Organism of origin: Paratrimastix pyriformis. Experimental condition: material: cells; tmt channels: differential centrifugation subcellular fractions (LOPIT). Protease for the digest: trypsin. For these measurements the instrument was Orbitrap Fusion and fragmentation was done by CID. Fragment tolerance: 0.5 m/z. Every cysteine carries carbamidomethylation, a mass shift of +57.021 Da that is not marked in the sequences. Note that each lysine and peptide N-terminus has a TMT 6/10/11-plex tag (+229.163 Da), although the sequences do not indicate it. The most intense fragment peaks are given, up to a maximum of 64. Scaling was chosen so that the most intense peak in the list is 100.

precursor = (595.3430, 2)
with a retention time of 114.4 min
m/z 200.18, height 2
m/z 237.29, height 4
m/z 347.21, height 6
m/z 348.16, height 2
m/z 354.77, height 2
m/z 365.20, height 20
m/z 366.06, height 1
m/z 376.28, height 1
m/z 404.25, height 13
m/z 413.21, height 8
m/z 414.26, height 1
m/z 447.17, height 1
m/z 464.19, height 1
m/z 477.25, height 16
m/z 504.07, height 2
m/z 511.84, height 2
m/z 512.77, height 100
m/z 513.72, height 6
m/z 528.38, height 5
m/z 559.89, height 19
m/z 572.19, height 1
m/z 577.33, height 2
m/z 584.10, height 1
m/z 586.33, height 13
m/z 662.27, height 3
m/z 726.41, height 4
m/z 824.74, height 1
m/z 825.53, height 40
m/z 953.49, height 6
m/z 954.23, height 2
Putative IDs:
1. IANPTVQAF [near certain, 99%]
PTMs: only the fixed ones; Molecular formula: C52[13C]4H89N12[15N]O15; Monoisotopic mass: 1188.6706 Da; Intensity explained: 36%; Cleavages seen: 4 of 8; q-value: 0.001; Protein match: Methionine gamma-lyase (PAPYR_5066, A0ABQ8UQM8); Residues: 112-120; Protein's organism: Paratrimastix pyriformis; Measured neutral mass: 1188.671 Da; Stretches of unproven order: I1-N3, P4-T5, A8-F9
Ion assignments: 825.53 b6; 365.20 y3; 586.33 precursor-H2O^2; 347.21 y3-H2O; 953.49 b7; 528.38 b3; 726.41 b5; 237.29 y2; 662.27 y6; 366.06 y3+i